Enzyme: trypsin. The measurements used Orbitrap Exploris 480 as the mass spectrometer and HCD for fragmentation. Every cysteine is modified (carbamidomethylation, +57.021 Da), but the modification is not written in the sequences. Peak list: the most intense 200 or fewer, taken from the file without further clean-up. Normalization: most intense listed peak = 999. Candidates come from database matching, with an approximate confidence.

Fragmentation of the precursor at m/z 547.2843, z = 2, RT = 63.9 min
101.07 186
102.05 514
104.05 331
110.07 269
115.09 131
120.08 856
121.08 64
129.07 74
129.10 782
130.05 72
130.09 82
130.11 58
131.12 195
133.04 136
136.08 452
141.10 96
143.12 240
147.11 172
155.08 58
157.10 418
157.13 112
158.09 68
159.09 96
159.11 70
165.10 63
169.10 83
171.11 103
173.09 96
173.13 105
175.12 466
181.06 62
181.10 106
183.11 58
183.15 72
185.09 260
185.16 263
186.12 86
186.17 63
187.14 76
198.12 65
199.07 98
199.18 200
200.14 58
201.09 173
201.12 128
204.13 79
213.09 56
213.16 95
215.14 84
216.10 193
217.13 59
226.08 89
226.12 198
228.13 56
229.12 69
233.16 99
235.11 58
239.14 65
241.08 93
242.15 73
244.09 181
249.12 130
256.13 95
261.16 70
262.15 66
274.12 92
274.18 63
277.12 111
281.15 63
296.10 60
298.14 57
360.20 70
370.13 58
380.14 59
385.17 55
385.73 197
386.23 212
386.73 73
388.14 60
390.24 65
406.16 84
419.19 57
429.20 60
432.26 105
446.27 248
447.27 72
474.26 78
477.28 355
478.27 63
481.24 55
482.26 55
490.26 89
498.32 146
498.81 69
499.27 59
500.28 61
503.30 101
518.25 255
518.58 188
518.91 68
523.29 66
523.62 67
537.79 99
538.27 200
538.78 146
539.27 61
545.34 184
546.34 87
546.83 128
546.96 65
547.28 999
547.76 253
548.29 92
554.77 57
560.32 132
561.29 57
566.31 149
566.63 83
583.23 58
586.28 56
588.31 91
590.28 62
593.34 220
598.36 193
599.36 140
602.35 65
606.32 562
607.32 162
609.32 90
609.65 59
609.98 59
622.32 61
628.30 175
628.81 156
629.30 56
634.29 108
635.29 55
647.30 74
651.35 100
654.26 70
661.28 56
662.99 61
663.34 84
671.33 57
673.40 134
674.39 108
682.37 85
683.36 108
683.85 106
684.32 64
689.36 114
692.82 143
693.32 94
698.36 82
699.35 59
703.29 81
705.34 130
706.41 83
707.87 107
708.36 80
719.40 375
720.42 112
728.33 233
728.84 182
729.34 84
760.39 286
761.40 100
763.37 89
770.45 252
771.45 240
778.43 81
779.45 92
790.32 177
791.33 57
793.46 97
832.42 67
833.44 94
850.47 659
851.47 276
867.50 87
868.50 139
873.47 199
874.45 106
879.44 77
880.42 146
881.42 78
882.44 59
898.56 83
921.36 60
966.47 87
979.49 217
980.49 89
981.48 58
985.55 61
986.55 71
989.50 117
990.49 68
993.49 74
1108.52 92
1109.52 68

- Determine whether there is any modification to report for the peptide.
  No.

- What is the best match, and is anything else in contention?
  1. NEGSIFAISR (very high)

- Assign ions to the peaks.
  immonium E = 102.05, immonium F = 120.08, immonium F M+1 = 121.08, y1-NH3 = 158.09, y1 = 175.12, a2 = 216.10, b2-H2O = 226.08, b2 = 244.09, y2 = 262.15, b4-H2O = 370.13, b4 = 388.14, y4 = 446.27, y9^2 = 490.26, p-H2O^2 = 538.27, p-NH3^2 = 538.78, y5 = 593.34, y6 = 706.41, y7 = 793.46, b8 = 832.42, y8-NH3 = 833.44, y8 = 850.47, y8 M+1 = 851.47

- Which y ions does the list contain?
  y1, y2, y4, y5, y6, y7, y8 and y9.